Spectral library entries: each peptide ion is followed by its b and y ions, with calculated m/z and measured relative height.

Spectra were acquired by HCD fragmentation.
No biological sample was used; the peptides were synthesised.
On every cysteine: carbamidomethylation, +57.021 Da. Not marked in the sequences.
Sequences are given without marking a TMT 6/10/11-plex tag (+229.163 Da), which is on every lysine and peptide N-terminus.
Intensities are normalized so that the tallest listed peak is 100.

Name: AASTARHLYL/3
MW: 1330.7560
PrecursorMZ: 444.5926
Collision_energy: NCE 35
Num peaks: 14
132.102 11 y1+
295.165 11 y2+
301.207 5 b1+
372.244 6 b2+
394.235 69 b6++
459.276 4 b3+
462.764 100 b7++
519.306 48 b8++
560.324 4 b4+
600.838 8 b9++
631.361 4 b5+
772.446 1 y6+
787.462 7 b6+
924.521 2 b7+

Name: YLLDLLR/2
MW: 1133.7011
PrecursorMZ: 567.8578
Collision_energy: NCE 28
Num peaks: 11
175.119 34 y1+
288.203 2 y2+
393.234 8 b1+
401.287 100 y3+
506.318 7 b2+
619.402 6 b3+
629.398 6 y5+
734.429 93 b4+
742.482 7 y6+
847.513 24 b5+
960.597 18 b6+

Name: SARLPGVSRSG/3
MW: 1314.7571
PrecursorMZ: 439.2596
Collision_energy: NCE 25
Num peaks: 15
163.071 19 y2+
272.674 90 b3++
329.216 46 b4++
330.177 100 y7++
386.719 10 y8++
388.239 6 b2+
406.204 20 y4+
406.253 9 b6++
455.787 33 b7++
499.303 18 b8++
500.288 6 y10++
505.273 12 y5+
562.294 29 y6+
659.347 78 y7+
772.431 17 y8+